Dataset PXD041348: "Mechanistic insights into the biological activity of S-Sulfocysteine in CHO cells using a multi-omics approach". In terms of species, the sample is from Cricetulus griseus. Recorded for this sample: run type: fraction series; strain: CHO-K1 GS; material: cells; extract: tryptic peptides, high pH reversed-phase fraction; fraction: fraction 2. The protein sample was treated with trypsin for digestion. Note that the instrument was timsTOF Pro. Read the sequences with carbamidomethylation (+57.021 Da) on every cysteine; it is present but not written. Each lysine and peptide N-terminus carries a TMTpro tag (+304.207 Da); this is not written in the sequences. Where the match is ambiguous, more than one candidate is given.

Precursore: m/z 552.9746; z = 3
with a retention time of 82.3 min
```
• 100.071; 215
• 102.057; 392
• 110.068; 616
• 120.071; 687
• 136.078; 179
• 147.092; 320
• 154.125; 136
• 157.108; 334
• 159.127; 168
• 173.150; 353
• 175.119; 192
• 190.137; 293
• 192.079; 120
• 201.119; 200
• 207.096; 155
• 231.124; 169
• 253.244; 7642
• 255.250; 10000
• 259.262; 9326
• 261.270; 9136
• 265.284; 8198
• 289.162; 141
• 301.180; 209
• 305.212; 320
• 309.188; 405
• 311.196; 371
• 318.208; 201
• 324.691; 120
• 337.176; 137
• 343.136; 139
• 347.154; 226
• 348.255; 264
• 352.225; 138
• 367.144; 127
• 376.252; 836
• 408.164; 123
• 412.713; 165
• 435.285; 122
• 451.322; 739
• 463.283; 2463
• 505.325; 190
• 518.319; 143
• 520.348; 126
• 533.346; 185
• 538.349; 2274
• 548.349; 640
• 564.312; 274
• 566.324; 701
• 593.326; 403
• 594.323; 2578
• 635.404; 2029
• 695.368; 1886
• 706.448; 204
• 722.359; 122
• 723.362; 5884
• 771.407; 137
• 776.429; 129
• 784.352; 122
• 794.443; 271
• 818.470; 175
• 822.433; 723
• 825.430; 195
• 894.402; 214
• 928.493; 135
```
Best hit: ASMEVEAPSK, almost certain, 99%
Molecular formula: C59[13C]14H123N13[15N]4O23S
Theoretical neutral mass: 1655.9050 Da
Error: -1.8 ppm
Intensity explained: 29%
Bond coverage: 9 of 9
Fragment annotation: 723.362 (b4) | 594.323 (b3) | 463.283 (b2) | 538.349 (y2) | 635.404 (y3) | 695.368 (a4) | 376.252 (b1) | 451.322 (y1) | 822.433 (b5) | 566.324 (a3) | 305.212 (whole tag) | 794.443 (a5) | 348.255 (a1) | 706.448 (y4) | 318.208 (y3++) | 818.470 (y5-NH3) | 520.348 (y2-H2O) | 435.285 (a2)